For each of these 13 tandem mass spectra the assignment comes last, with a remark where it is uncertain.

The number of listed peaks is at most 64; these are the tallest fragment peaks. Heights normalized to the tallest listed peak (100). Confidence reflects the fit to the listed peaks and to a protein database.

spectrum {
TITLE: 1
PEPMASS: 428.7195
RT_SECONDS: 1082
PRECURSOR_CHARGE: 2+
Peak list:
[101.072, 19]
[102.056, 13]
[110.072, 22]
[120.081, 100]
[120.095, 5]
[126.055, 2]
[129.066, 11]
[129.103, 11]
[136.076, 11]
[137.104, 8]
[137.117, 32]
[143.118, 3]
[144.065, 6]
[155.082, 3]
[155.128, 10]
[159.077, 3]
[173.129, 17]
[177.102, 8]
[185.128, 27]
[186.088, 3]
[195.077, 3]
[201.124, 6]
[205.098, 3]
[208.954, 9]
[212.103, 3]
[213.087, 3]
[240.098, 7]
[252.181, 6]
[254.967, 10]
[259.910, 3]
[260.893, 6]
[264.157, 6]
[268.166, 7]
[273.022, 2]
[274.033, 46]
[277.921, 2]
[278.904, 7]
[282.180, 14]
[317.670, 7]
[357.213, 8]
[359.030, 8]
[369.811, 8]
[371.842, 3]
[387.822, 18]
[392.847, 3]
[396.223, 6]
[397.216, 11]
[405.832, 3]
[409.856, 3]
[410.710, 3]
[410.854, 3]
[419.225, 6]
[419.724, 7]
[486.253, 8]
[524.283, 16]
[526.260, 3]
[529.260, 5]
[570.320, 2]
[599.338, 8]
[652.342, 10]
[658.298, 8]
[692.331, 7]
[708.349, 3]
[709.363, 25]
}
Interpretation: FGQQNPR[Label:13C(6)15N(4)] (prob. 99%)
Matched peaks: 101.07 immonium Q; 120.08 immonium F; 177.10 a2+; 185.13 y1+; 205.10 b2+; 282.18 y2+; 396.22 y3+; 524.28 y4+; 652.34 y5+; 692.33 y6-NH3+; 709.36 y6+

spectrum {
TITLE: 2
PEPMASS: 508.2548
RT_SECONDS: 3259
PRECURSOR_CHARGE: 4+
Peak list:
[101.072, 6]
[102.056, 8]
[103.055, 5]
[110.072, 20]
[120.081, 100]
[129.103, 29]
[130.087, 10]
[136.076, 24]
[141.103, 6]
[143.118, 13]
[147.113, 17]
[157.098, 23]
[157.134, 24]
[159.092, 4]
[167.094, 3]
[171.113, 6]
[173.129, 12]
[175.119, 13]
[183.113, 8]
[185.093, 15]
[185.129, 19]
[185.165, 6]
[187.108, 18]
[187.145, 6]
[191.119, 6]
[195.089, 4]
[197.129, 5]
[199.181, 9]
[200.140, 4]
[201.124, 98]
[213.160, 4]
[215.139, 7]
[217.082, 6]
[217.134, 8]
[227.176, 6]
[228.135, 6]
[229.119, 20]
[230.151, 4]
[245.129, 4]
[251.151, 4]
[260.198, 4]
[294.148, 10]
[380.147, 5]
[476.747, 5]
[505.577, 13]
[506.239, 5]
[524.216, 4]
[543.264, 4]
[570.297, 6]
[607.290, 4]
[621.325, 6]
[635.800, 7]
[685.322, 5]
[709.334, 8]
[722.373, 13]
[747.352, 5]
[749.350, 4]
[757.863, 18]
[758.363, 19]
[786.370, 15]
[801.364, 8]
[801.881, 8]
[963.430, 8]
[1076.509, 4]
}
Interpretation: LAFPSPFGHLSEGFSH[Carbamidomethyl]SR (prob. 70%)
Matched peaks: 102.06 immonium E; 110.07 immonium H; 120.08 immonium F; 157.13 a2+; 175.12 y1+; 185.13 b2+; 505.58 y13+++; 543.26 y4+; 607.29 y10++; 635.80 y11++; 709.33 y12++; 747.35 y6+; 749.35 y13-NH3++; 757.86 y13++; 758.36 y13++ 13C; 963.43 y8+; 1076.51 y9+

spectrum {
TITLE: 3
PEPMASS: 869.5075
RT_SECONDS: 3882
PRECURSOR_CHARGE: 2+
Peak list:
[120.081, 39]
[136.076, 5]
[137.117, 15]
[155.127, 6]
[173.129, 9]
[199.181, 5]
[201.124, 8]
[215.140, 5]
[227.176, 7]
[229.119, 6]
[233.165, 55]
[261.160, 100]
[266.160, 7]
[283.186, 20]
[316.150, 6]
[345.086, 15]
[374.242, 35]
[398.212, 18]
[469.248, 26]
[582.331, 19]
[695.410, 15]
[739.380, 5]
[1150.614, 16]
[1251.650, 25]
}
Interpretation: IFLLTNNNLLLADQK[Label:13C(6)15N(2)] (prob. 99%)
Matched peaks: 120.08 immonium F; 137.12 y1-H2O+; 155.13 y1+; 199.18 internal-LL-CO; 215.14 internal-LT; 227.18 internal-LL; 233.17 a2+; 261.16 b2+; 266.16 y2-NH3+; 283.19 y2+; 374.24 b3+; 398.21 y3+; 469.25 y4+; 582.33 y5+; 695.41 y6+; 1150.61 y10+

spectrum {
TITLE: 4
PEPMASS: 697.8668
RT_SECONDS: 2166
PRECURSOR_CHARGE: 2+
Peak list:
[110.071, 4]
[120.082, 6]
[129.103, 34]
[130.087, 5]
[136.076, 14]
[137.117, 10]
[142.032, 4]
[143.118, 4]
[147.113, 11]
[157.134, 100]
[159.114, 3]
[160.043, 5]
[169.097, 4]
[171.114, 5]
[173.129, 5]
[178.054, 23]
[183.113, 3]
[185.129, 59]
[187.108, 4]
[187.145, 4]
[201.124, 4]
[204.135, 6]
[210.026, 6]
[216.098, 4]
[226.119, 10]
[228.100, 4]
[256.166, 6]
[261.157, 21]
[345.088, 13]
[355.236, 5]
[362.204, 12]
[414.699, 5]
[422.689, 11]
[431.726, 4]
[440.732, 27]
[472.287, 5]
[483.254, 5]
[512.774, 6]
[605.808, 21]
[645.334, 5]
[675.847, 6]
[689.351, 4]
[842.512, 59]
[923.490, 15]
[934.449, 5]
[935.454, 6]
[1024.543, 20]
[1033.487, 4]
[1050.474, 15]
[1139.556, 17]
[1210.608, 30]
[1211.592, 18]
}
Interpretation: no peptide assigned

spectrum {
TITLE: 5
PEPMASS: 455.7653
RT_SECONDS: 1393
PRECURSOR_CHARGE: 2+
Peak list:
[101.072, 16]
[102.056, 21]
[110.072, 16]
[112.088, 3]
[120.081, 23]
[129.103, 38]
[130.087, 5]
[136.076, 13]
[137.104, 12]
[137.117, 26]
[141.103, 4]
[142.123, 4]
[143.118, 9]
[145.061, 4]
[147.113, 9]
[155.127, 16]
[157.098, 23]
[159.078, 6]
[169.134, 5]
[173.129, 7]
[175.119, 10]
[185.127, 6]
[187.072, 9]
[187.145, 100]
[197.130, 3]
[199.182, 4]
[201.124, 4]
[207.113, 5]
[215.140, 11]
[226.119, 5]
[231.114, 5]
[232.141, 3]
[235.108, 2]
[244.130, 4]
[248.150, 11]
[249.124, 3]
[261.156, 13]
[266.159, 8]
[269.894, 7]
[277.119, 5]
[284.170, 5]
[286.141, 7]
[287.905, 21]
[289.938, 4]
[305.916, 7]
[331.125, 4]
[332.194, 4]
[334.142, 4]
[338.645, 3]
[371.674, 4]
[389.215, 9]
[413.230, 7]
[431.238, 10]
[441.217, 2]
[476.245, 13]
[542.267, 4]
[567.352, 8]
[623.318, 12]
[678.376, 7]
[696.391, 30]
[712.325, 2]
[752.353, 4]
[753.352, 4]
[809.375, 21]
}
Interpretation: TIEK[Label:13C(6)15N(2)]FEK[Label:13C(6)15N(2)] (prob. 99%)
Matched peaks: 102.06 immonium E; 120.08 immonium F; 137.12 y1-H2O+; 155.13 y1+; 187.15 a2+; 197.13 b2-H2O+; 215.14 b2+; 266.16 y2-H2O+; 284.17 y2+; 413.23 y3-H2O+; 431.24 y3+; 567.35 y4+; 678.38 y5-H2O+; 696.39 y5+

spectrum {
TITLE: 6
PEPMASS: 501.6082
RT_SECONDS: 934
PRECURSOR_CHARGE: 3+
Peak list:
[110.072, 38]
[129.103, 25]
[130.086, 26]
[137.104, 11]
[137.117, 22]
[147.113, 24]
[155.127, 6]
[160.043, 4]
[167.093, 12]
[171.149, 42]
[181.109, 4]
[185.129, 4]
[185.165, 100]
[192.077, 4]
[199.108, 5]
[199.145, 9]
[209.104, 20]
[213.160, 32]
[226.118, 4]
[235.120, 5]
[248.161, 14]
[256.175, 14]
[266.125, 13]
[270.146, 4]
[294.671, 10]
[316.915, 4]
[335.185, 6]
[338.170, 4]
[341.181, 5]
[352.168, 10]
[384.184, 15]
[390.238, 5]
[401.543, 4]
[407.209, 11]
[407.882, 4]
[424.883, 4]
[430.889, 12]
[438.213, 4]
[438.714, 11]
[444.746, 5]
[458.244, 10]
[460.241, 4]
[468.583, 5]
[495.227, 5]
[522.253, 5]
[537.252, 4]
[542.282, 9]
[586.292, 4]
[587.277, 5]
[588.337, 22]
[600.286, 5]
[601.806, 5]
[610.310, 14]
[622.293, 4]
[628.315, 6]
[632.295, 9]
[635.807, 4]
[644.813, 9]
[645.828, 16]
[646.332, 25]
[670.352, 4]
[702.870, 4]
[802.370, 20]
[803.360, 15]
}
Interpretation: VIAHGKDH[Carbamidomethyl]PTAATK (prob. 15%); or VIAH[Carbamidomethyl]GKDHPTAATK (prob. 10%); or VIAHGK[Carbamidomethyl]DHPTAATK (prob. 10%); or VIAHGKD[Carbamidomethyl]HPTAATK (prob. 5%)
These differ only in where the modification sits.
Matched peaks for the first candidate: 110.07 immonium H; 129.10 y1-H2O+; 130.09 y1-NH3+; 147.11 y1+; 181.11 internal-AH-CO; 185.13 internal-IA; 185.17 a2+; 199.11 internal-PT; 209.10 internal-AH; 213.16 b2+; 248.16 y2+; 266.13 internal-AHG; 270.15 internal-PTA; 294.67 y6++; 341.18 internal-PTAA; 390.24 y4+; 407.21 y11+++; 430.89 y12+++; 458.24 b8++; 468.58 y13+++; 588.34 y6+; 601.81 y11-NH3++; 610.31 y11++; 645.83 y12++; 646.33 y12++ 13C

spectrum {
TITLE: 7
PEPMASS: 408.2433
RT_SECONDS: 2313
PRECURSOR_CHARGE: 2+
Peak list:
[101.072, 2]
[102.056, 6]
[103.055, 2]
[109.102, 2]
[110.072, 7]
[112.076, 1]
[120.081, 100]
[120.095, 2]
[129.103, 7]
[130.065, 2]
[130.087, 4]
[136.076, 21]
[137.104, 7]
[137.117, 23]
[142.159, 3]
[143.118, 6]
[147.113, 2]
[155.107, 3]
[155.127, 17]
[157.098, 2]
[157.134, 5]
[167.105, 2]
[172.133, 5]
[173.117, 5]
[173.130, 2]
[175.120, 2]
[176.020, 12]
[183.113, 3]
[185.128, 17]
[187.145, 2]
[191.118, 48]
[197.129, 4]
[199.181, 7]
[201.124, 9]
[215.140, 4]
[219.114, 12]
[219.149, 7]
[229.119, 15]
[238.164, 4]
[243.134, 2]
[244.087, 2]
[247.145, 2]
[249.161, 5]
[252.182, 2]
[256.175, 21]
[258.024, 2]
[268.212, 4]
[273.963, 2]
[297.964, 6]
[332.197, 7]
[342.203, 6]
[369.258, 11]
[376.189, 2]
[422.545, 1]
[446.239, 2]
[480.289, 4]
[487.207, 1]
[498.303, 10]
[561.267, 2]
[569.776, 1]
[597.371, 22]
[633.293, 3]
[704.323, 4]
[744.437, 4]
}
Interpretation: AFVELTK[Label:13C(6)15N(2)] (prob. 99%)
Matched peaks: 102.06 immonium E; 120.08 immonium F; 137.12 y1-H2O+; 155.13 y1+; 187.15 internal-LT-CO; 191.12 a2+; 197.13 internal-LT-H2O; 201.12 internal-VE-CO; 215.14 internal-LT; 219.11 b2+; 219.15 internal-FV-CO; 229.12 internal-VE; 238.16 y2-H2O+; 243.13 internal-EL; 247.15 internal-FV; 256.18 y2+; 342.20 internal-VEL; 369.26 y3+; 376.19 internal-FVE; 480.29 y4-H2O+; 498.30 y4+; 597.37 y5+; 744.44 y6+

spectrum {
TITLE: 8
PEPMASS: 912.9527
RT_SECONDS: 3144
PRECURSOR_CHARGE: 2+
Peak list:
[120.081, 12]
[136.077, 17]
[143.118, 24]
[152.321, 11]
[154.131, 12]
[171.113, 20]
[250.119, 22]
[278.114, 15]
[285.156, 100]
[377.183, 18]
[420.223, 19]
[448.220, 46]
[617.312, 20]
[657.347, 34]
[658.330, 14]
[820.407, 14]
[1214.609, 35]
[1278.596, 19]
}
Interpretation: AVNYVGAGTVEFIM[Oxidation]DSK[Label:13C(6)15N(2)] (prob. 90%)
Matched peaks: 120.08 immonium F; 136.08 immonium Y; 143.12 a2+; 171.11 b2+; 250.12 internal-NY-CO; 278.11 internal-NY; 285.16 b3+; 377.18 internal-VNY; 420.22 a4+; 448.22 b4+; 617.31 y5+; 1214.61 y12-CH4SO+

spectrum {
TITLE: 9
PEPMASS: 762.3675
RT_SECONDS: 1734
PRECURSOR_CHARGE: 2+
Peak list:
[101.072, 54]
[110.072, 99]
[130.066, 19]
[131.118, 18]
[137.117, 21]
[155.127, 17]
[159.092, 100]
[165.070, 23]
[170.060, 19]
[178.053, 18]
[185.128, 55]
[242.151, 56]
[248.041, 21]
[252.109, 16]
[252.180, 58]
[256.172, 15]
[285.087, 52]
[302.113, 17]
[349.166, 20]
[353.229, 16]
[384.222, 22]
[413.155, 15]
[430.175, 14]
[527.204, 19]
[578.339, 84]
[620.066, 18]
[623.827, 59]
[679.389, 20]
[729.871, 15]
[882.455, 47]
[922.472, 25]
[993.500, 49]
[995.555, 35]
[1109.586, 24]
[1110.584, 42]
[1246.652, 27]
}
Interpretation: WDQTADQTPGATPK[Label:13C(6)15N(2)] (prob. 99%)
Matched peaks: 101.07 immonium Q; 137.12 y1-H2O+; 155.13 y1+; 159.09 immonium W; 252.18 y2+; 302.11 b2+; 353.23 y3+; 430.18 b3+; 578.34 y6+; 679.39 y7+; 922.47 y9+; 993.50 y10+

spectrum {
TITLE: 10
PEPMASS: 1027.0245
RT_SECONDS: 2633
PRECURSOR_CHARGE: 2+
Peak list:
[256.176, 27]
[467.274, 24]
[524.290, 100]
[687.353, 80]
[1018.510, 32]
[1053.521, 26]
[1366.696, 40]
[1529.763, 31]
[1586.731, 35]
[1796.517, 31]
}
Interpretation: TFLR[Label:13C(6)15N(4)]PSPEDEAIYGPNTK[Label:13C(6)15N(2)] (prob. 90%)
Matched peaks: 256.18 y2+; 467.27 y4+; 524.29 y5+; 687.35 y6+; 1018.51 parent-NH3++; 1053.52 b9+; 1366.70 b12+; 1529.76 b13+

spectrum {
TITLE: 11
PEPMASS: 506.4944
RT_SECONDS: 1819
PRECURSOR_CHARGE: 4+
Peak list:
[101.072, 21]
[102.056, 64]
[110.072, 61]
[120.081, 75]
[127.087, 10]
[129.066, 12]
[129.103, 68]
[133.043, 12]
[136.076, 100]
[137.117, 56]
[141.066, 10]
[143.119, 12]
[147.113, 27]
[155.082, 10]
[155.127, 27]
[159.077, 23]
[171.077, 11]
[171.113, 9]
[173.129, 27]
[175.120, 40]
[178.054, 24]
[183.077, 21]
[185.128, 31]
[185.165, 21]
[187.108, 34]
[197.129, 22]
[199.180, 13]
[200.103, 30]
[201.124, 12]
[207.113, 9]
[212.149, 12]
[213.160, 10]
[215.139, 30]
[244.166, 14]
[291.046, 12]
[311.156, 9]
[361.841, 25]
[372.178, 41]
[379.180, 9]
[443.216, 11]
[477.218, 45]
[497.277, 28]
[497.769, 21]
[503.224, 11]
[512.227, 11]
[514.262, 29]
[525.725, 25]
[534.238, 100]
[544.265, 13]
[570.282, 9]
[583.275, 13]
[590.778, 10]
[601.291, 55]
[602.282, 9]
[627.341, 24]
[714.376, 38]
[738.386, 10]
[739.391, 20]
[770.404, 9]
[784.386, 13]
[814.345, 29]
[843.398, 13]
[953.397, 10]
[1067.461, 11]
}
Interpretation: TGVHHYSGNNIELGTAC[Carbamidomethyl]GK[Label:13C(6)15N(2)] (prob. 99%)
Matched peaks: 102.06 immonium E; 110.07 immonium H; 133.04 immonium C(cam); 136.08 immonium Y; 137.12 y1-H2O+; 141.07 b2-H2O+; 155.13 y1+; 159.08 b2+; 212.15 y2+; 372.18 y3+; 443.22 y4+; 477.22 b9++; 514.26 b5-H2O+; 525.73 b10-NH3++; 534.24 b10++; 544.27 y5+; 583.28 y6-H2O+; 590.78 b11++; 601.29 y6+; 714.38 y7+; 1067.46 b10+

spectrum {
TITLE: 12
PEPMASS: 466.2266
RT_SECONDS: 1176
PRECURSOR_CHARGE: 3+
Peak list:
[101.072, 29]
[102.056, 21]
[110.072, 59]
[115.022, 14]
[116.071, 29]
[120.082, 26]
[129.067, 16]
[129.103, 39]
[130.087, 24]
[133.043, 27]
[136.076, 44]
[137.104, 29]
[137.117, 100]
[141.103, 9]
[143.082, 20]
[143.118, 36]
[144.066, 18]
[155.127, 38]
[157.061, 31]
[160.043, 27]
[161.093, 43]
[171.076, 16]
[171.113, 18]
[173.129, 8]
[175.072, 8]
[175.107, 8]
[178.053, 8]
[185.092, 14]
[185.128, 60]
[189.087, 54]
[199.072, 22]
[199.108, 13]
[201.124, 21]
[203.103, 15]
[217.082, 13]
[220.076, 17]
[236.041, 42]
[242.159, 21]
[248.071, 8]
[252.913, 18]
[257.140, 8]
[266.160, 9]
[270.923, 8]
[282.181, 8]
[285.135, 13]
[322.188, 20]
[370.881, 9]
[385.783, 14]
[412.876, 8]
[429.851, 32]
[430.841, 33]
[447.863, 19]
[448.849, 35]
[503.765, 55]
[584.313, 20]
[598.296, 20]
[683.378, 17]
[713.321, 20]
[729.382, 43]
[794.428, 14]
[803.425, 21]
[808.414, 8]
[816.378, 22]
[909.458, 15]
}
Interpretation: TSSDPTC[Carbamidomethyl]VEK[Label:13C(6)15N(2)]EK[Label:13C(6)15N(2)] (prob. 80%)
Matched peaks: 102.06 immonium E; 133.04 immonium C(cam); 137.12 y1-H2O+; 155.13 y1+; 161.09 a2+; 171.08 b2-H2O+; 189.09 b2+; 266.16 y2-H2O+; 503.77 y8++

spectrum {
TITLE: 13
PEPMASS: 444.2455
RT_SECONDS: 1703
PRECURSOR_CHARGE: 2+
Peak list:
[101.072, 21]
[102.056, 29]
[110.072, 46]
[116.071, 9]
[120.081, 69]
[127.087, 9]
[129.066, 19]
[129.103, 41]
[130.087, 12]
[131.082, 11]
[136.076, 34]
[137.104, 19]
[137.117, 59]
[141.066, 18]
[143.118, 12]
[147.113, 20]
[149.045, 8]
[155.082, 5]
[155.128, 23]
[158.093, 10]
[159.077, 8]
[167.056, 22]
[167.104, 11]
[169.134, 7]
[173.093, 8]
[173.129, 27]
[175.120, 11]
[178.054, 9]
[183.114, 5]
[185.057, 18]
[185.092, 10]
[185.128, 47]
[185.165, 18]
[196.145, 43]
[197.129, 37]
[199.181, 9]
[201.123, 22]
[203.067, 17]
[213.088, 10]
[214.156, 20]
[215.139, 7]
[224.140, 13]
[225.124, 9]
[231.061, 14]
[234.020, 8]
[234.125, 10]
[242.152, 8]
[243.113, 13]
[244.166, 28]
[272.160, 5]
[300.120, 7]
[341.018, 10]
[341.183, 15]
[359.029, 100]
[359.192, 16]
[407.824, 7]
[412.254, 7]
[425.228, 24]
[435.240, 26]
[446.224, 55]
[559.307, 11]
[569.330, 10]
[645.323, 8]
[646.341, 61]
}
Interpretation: QLSLSSSR[Label:13C(6)15N(4)] (prob. 99%)
Matched peaks: 101.07 a1+; 185.13 y1+; 214.16 a2+; 224.14 b2-H2O+; 225.12 b2-NH3+; 242.15 b2+; 272.16 y2+; 341.18 y3-H2O+; 359.19 y3+; 435.24 parent-H2O++; 446.22 y4+; 559.31 y5+; 646.34 y6+

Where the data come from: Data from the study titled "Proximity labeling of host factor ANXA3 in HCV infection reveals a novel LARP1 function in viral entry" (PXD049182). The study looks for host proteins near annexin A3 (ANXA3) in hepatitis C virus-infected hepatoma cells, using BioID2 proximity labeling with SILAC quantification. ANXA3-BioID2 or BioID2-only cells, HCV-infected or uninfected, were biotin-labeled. Recorded for this sample: organism: Homo sapiens; hepatitis C virus; strain: Huh7.5; material: cell lysate streptavidin pull-down; extract: biotinylated proteins, streptavidin enrichment, in-gel trypsin digest. The sample was digested using trypsin. The measurements used Q Exactive as the mass spectrometer and HCD for fragmentation.